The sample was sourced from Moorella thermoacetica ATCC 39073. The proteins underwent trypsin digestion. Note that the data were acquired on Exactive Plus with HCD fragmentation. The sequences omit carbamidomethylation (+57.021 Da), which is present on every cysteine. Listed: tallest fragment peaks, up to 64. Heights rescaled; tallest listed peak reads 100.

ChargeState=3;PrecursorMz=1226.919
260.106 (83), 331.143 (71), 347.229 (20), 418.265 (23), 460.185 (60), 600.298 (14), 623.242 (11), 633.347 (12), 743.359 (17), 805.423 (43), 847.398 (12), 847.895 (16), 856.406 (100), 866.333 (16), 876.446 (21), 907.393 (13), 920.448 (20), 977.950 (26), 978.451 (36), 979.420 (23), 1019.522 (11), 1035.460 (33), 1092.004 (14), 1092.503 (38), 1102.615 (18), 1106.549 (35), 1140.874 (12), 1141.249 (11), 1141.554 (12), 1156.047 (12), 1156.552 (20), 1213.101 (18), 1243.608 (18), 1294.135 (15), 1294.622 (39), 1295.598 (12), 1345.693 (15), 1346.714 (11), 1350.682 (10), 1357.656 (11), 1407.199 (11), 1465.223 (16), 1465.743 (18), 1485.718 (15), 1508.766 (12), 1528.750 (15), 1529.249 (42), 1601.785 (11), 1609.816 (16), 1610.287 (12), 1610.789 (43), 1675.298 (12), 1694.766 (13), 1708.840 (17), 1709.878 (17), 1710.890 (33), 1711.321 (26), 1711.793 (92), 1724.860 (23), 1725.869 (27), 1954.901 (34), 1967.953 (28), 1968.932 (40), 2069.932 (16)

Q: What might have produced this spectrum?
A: CVAEYGADLIYLKLDGADPEGANHSVDQCVATVK (99%)

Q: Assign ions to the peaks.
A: 260.11 is b2+, 331.14 is b3+, 347.23 is y3+, 418.27 is y4+, 460.19 is b4+, 623.24 is b5+, 743.36 is y14++, 805.42 is y7+, 847.40 is y16-H2O++, 847.90 is y16-NH3++, 856.41 is y16++, 866.33 is b8+, 920.45 is y8+, 977.95 is y19++, 978.45 is y19++ iso1, 979.42 is b9+, 1019.52 is y9+, 1035.46 is y20++, 1092.00 is y21++, 1092.50 is b10+, 1106.55 is y10+, 1156.05 is y22++, 1156.55 is y22++ iso1, 1243.61 is y11+, 1294.14 is y24++, 1350.68 is y25++, 1357.66 is y12+, 1407.20 is y26++, 1485.72 is y14+, 1528.75 is y29++, 1529.25 is y29++ iso1, 1601.79 is y30-NH3++, 1609.82 is b14+, 1610.29 is y30++, 1610.79 is y30++ iso1, 1694.77 is y16-NH3+, 1711.79 is y16+, 1724.86 is b15+, 1725.87 is b15+ iso1, 1954.90 is y19+, 1967.95 is b18+, 2069.93 is y20+

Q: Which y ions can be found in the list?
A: y3, y4, y7, y8, y9, y10, y11, y12, y14, y16, y19, y20, y21, y22, y24, y25, y26, y29 and y30.